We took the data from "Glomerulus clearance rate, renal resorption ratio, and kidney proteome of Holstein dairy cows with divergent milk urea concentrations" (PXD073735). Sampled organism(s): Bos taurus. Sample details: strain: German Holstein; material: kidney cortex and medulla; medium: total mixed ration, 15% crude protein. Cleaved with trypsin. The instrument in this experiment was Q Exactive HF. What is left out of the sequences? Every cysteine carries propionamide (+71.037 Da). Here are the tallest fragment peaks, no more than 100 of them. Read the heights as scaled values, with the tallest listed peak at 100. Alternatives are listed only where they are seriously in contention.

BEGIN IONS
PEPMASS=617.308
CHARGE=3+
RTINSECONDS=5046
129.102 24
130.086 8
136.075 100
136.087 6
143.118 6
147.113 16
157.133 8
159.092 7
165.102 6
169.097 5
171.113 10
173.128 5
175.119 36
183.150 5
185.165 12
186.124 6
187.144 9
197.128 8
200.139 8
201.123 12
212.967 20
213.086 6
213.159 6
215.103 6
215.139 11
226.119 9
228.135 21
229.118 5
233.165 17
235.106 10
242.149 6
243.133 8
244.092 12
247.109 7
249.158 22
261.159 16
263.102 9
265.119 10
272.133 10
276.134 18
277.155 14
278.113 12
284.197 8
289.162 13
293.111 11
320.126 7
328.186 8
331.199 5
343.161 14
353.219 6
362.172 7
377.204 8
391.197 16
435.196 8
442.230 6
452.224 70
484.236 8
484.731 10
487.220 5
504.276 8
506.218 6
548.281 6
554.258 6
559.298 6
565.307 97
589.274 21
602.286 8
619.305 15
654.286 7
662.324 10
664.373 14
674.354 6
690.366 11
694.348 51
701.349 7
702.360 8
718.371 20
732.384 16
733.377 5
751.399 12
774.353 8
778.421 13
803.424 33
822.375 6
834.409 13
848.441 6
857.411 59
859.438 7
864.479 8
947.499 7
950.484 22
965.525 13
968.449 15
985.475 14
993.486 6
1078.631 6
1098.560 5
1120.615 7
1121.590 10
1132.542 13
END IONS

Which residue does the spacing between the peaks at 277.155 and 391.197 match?
The peaks are 114.042 apart, matching asparagine (N) with residue mass 114.043.

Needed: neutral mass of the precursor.
1848.902 Da. Working: subtract the proton mass 1.00728 from the m/z, then multiply by 3.

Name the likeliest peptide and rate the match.
LYNLDVFQYELYNR
Certainty: 0.99

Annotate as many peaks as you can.
175.119 y1, 289.162 y2, 452.224 y3, 565.307 y4, 694.348 y5, 857.411 y6, 985.475 y7, 1132.542 y8, 277.155 b2, 391.197 b3, 504.276 b4, 619.305 b5, 718.371 b6, 993.486 b8, 272.133 y2-NH3, 435.196 y3-NH3, 548.281 y4-NH3, 968.449 y7-NH3, 484.236 y7-H2O(2+), 484.731 y7-NH3(2+), 602.286 b5-NH3, 701.349 b6-NH3, 249.158 a2, 200.139 internal NL-CO, 201.123 internal LD-CO, 215.103 internal DV, 215.139 internal EL-CO, 228.135 internal NL, 229.118 internal LD, 243.133 internal EL, 265.119 internal YE-CO, 276.134 internal FQ, 278.113 internal YN, 293.111 internal YE, 328.186 internal LDV, 343.161 internal NLD, 362.172 internal DVF, 442.230 internal NLDV, 136.075 Y immonium

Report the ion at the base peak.
The peak at m/z 136.075 belongs to Y immonium, i.e. the immonium ion of tyrosine.

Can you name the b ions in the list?
b2, b3, b4, b5, b6 and b8.

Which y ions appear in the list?
y1, y2, y3, y4, y5, y6, y7 and y8.